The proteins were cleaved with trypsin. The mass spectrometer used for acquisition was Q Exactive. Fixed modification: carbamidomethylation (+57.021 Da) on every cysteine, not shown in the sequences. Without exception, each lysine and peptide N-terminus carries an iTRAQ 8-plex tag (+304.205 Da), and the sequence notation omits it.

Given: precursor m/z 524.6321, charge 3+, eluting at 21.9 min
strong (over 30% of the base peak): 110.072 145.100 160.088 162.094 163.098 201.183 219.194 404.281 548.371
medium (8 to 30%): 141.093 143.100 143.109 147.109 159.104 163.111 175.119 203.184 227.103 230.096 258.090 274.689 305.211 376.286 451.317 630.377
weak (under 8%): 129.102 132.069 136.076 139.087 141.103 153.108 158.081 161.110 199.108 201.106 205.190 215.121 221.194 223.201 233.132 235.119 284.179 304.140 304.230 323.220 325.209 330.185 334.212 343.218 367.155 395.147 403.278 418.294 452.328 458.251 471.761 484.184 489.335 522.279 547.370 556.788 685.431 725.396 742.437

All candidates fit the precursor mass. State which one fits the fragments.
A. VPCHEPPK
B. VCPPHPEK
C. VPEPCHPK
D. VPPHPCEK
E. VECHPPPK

It's C: VPEPCHPK. Matched b and y ions per candidate: 5 for A, 2 for B, 8 for C, 2 for D and 5 for E.

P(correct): 99%
Fragment matches: y1 451.317 | y2 548.371 | y2²⁺ 274.689 | y3 685.431 | y3²⁺ 343.218 | y5²⁺ 471.761 | b1 404.281 | b3 630.377 | a1 376.286 | internal PCH 395.147 | internal PEPC 484.184 | H immonium 110.072 | intact tag 305.211